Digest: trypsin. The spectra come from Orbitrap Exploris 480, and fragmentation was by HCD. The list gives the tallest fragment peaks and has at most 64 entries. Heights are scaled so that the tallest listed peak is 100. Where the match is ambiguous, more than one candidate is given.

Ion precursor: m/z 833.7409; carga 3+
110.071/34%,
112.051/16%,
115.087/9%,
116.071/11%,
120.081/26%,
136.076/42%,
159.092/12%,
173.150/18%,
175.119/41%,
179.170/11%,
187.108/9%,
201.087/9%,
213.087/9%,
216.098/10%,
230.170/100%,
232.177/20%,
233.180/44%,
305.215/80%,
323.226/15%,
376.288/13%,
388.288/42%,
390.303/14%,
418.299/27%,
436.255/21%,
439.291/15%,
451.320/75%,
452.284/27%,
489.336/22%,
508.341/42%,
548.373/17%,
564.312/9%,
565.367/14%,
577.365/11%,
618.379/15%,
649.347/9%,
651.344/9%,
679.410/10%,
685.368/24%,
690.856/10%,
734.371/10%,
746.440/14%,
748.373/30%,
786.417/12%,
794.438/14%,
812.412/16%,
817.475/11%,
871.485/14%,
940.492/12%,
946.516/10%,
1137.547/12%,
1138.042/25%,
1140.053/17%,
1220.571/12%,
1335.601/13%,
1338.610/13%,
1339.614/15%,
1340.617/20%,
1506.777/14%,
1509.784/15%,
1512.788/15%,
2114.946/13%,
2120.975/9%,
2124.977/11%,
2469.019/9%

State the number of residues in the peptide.
Peptide length = 16 residues.

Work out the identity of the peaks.
- y1 +K(tmtpro), 451.320
- y3 +CM, 685.368
- y4 +T, 786.417
- b1 +(tmtpro)-L, 418.299
- b2 +A, 489.336
- b3 +E, 618.379
- b4 +Q, 746.440
- b5 +A, 817.475
- b6 +E, 946.516
- b9²⁺ +RYD, 690.856
- b10²⁺ +D, 748.373
- y6-CH4SO, 940.492
- a1, 390.303
- parent-CH4SO³⁺, 812.412
- imm(Y), 136.076
- whole tag, 305.215

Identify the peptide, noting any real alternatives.
(tmtpro)-LAEQAERYDDM(ox)ATCMK(tmtpro)
Posterior probability: 0.99
Also possible: none in contention

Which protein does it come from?
14-3-3 protein theta (YWHAQ, P27348), residues 12 to 27.

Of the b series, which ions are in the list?
b1, b2, b3, b4, b5, b6, b9 and b10.